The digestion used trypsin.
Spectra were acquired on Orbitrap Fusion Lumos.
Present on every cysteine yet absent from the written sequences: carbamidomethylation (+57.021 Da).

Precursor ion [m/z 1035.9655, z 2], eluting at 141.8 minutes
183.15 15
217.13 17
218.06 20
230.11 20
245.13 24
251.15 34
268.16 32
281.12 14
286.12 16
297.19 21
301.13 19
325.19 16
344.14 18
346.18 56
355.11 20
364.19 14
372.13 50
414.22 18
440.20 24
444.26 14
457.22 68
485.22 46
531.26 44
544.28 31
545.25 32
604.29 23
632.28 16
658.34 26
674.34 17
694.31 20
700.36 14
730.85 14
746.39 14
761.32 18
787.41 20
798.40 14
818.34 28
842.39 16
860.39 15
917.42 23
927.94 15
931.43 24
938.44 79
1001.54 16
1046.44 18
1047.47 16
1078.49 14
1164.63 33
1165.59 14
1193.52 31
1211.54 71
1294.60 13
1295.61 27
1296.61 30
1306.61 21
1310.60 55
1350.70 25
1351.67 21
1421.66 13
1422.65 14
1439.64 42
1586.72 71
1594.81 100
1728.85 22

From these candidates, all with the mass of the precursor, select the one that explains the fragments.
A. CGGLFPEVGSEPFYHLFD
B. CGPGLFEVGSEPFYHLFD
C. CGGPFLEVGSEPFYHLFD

Answer: B
Count of matched b and y ions: 12 for A, 14 for B and 12 for C.

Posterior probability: 99%
Matched peaks: 218.06 is b(2), 268.16 is int(PGL), 325.19 is int(GPGL), 344.14 is a(4), 372.13 is b(4), 414.22 is int(YHL), 457.22 is a(5), 485.22 is b(5), 531.26 is y(4), 544.28 is int(PGLFE), 545.25 is int(PFYH), 604.29 is a(6), 632.28 is b(6), 694.31 is y(5), 761.32 is b(7), 842.39 is b(8)-18, 860.39 is b(8), 917.42 is b(9), 938.44 is y(7), 1193.52 is y(10)-18, 1211.54 is y(10), 1310.60 is y(11), 1439.64 is y(12), 1586.72 is y(13)